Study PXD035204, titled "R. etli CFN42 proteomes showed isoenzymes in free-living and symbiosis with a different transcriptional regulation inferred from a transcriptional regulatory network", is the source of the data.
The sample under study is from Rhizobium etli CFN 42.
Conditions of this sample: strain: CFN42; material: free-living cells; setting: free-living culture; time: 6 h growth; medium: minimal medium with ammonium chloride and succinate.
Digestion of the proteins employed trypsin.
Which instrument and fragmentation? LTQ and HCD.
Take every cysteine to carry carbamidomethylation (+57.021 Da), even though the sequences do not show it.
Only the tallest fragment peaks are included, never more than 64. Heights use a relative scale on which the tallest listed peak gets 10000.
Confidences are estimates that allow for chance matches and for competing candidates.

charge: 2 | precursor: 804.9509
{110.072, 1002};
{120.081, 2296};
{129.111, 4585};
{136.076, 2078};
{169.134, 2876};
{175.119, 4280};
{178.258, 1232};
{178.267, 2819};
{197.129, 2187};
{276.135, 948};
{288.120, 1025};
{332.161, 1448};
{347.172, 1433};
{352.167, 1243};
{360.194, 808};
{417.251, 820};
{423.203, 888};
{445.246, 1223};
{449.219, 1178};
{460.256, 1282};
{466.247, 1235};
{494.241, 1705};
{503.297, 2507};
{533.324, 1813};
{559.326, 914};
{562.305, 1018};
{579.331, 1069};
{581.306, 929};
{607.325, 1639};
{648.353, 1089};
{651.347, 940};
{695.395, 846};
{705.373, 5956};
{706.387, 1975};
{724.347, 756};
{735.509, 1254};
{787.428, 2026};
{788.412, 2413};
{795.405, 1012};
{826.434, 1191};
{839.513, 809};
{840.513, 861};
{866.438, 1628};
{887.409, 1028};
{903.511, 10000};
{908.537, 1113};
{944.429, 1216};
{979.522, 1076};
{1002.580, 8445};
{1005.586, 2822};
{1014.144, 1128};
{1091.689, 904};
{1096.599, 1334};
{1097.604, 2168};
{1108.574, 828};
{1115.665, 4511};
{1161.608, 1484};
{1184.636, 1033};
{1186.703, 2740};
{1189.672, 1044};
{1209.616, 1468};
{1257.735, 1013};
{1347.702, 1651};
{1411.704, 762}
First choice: no reliable match